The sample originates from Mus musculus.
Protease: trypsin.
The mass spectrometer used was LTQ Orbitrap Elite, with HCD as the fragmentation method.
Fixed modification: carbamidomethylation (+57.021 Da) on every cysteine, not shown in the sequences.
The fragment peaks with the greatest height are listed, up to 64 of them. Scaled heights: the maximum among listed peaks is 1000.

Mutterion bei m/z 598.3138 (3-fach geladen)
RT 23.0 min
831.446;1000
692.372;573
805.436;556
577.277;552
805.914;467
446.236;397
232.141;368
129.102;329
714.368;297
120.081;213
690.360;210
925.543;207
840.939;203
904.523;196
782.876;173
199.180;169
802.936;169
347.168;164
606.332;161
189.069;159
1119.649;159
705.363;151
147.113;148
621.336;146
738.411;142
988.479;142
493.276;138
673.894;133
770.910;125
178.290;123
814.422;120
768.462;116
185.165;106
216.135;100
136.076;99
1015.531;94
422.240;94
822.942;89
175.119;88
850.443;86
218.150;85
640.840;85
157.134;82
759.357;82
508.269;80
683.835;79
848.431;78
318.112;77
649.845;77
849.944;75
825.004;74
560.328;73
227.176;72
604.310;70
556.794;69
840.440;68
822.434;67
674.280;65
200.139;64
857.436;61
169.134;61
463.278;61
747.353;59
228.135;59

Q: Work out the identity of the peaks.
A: {"y1 +K": 147.113, "y2 +A": 218.150, "y4 +GF": 422.240, "y5 +A": 493.276, "y6 +Q": 621.336, "y7 +A": 692.372, "y9 +VI": 904.523, "y11 +SK": 1119.649, "y11²⁺": 560.328, "y13²⁺ +NI": 673.894, "y14²⁺ +E": 738.411, "y15²⁺ +E": 802.936, "y16²⁺ +G": 831.446, "b2 +MG": 189.069, "b3 +E": 318.112, "b6 +ENI": 674.280, "b9 +SKV": 988.479, "y1-H2O": 129.102, "y2-H2O": 200.139, "y6-NH3": 604.310, "y16-H2O²⁺": 822.434, "immonium F": 120.081, "y16-H2O²⁺+i": 822.942}

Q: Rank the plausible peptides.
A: MGEENISKVIAQAGFAK
Certainty: 99%

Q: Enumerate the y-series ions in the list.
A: y1, y2, y4, y5, y6, y7, y9, y11, y13, y14, y15 and y16.

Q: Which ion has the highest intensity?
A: That peak, m/z 831.446, is y16²⁺: the last 16 residues (GEENISKVIAQAGFAK), charge 2+.

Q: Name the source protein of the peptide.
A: Tudor domain-containing protein 6 (Tdrd6, P61407), residues 657 to 673.

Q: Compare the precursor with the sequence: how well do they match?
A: The calculated m/z equals 598.3136; accordingly, the error equals +0.4 ppm.